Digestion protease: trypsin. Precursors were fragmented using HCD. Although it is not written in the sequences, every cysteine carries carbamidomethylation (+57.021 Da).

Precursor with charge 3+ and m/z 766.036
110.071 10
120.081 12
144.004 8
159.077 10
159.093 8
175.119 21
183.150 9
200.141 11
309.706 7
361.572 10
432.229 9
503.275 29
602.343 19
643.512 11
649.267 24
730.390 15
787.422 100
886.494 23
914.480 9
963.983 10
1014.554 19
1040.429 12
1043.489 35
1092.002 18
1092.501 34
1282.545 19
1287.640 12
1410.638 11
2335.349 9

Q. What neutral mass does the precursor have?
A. M = (m/z − 1.00728) × 3 = 2295.086 Da.

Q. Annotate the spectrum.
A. 175.119 y1 +R, 432.229 y3 +WA, 503.275 y4 +A, 602.343 y5 +V, 730.390 y6 +Q, 787.422 y7 +G, 886.494 y8 +V, 1014.554 y9 +Q, 1287.640 y12 +SGE, 1043.489 y18(2+), 1092.002 y19(2+) +P, 1282.545 b11, 1410.638 b12 +Q, 183.150 a2, 120.081 imm F, 159.093 imm W, 1092.501 y19(2+) 13C

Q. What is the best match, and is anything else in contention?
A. LPCFYRGDSGEQVGQVAWAR [near certain, 99%]

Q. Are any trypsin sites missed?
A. 1 in total, after R6.

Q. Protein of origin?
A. Nectin-4 (NECTIN4, Q96NY8), residues 50 to 69.

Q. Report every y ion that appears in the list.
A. y1, y3, y4, y5, y6, y7, y8, y9, y12, y18 and y19.